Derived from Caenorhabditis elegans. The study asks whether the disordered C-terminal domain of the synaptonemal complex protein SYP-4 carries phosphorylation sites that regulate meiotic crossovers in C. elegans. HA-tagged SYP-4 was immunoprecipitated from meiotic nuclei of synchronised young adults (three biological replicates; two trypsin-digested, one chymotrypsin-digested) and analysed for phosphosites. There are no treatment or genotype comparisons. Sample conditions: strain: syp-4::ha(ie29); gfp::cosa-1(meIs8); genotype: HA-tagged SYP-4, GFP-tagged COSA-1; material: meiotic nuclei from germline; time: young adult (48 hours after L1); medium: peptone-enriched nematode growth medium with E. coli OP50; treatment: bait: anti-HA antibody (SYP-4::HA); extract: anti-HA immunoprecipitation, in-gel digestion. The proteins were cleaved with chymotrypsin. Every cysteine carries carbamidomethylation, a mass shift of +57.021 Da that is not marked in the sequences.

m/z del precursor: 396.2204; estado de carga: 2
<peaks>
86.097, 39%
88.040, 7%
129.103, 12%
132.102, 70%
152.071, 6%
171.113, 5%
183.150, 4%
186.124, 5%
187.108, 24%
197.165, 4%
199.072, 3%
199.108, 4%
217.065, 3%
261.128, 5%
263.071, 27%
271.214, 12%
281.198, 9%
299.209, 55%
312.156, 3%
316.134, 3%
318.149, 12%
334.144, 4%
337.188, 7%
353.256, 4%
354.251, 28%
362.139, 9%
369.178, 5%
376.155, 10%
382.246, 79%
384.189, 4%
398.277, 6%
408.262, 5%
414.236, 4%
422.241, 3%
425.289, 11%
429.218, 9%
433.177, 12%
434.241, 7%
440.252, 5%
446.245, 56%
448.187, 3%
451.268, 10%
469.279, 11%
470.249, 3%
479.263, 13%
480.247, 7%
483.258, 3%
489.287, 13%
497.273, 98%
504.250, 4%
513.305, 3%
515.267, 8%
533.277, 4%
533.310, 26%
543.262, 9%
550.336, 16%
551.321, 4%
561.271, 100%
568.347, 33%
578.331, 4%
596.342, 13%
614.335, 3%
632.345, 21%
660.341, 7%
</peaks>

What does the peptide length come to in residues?
7 amino acid residues.

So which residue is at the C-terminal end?
L/I, that is, leucine or isoleucine.

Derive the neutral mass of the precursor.
790.426 Da, calculated as (m/z − 1.00728) × 2.

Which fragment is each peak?
86.10 imm(L/I)
88.04 imm(D)
132.10 y(1)
186.12 b(2)
271.21 a(3)
281.20 b(3)-H2O
299.21 b(3)
318.15 int GIM(ox)
362.14 int M(ox)DV
376.16 int IM(ox)D
382.25 b(4)-CH4SO
429.22 b(4)-NH3
433.18 int GIM(ox)D
446.25 b(4)
497.27 b(5)-CH4SO
533.28 a(5)
543.26 b(5)-H2O
561.27 b(5)
596.34 b(6)-CH4SO
632.35 a(6)
660.34 b(6)

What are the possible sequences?
KGIM(ox)DVL (confidence 99%)

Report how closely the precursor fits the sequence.
m/z calculated: 396.2202. Resulting error: +0.5 ppm.